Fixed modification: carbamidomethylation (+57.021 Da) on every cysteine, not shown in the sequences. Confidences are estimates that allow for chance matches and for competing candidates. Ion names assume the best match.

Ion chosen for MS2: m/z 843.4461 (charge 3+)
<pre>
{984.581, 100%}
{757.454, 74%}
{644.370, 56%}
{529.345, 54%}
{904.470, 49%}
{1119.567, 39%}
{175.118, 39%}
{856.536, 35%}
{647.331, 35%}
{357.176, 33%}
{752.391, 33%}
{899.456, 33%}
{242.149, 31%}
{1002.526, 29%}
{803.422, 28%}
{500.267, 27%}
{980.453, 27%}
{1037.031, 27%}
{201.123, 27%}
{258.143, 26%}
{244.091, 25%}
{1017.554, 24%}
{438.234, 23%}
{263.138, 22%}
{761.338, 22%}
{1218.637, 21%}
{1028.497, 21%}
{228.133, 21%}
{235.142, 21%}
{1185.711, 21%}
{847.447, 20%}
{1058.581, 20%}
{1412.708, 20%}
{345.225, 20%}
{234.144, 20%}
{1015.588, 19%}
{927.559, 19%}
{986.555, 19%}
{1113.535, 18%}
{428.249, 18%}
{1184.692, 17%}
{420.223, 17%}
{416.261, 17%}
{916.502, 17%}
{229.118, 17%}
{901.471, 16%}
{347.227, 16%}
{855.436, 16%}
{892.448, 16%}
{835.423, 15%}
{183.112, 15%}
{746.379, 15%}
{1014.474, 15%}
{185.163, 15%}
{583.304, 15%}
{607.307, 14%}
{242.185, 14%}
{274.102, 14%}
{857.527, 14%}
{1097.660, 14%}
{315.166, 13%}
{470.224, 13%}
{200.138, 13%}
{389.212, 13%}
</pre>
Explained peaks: y2 at 234.144, y3 at 347.227, y5 at 607.307, y7 at 835.423, y8 at 892.448, y11 at 1119.567, y12 at 1218.637, y14 at 1412.708, y17²⁺ at 901.471, y20²⁺ at 1037.031, b3 at 242.149, b4 at 357.176, b18²⁺ at 847.447, b5-H2O at 438.234
Call: LGADVTAVEFLGHVGGIGIDMEISK
Confidence in the match: 90%
Modifications: none
Chemical formula: C112H182N28O36S
Error: +6.8 ppm
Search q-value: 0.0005
From protein: Dihydrolipoyl dehydrogenase, mitochondrial (Dld, O08749)
Taxon: Mus musculus
Neutral mass: 2527.316 Da
Stretches of unproven order: L1-A3, T6-V8, E9-L11, G12-H13, G15-I17, I19-D20, M21-E22, S24-K25

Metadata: The specimen is from Mus musculus. The sample: genotype: wild type. Protease used: trypsin. Instrument: Q Exactive Plus (fragmentation by HCD).